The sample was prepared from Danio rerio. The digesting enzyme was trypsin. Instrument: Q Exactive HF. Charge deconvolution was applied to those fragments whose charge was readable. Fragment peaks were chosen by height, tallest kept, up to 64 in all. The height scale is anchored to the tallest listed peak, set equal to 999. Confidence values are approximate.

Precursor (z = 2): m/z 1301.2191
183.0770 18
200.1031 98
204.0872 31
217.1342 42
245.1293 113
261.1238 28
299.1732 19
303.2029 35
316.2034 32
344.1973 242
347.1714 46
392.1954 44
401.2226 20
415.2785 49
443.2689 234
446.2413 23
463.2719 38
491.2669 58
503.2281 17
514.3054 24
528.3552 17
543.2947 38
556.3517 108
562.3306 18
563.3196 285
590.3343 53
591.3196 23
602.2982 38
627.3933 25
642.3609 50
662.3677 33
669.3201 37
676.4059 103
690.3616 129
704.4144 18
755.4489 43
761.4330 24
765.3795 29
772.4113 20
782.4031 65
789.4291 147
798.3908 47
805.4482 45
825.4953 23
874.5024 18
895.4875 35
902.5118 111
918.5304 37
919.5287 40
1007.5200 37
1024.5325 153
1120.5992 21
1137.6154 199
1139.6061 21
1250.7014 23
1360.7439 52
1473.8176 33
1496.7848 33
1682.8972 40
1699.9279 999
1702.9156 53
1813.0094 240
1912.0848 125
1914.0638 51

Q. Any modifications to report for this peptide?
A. No, nothing to report.

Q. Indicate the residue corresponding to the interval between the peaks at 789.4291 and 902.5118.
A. Gap of 113.0827 observed, consistent with residue mass 113.0841 for leucine or isoleucine (L/I).

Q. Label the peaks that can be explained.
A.
- y3+, 303.20
- y5+, 563.32
- y6+, 676.41
- y7+, 805.45
- y8+, 918.53
- y12+, 1360.74
- y15+, 1699.93
- y16+, 1813.01
- y17+, 1912.08
- b2+, 200.10
- b3+, 347.17
- b6+, 690.36
- b7+, 789.43
- b8+, 902.51
- y15-NH3+, 1682.90
- b2-NH3+, 183.08
- a6+, 662.37
- a7+, 761.43
- internal FP-CO, 217.13
- internal FP, 245.13
- internal PY, 261.12
- internal PFV, 344.20
- internal FPF, 392.20
- internal PFVV, 443.27
- internal FPFV, 491.27
- internal PFVVI, 556.35
- internal PEINSQ, 669.32
- y8+ M+1, 919.53

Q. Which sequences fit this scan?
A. AQFPFVVIPEINSQILELPYVGK 99%

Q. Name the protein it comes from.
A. Serpin B6 (serpinb1l4, F8W475), residues 260 to 282.

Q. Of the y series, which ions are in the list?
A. y3, y5, y6, y7, y8, y12, y15, y16 and y17.

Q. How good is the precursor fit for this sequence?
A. The error is -0.7 ppm, given a calculated m/z of 1301.2200.

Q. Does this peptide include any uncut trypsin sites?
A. No missed cleavages.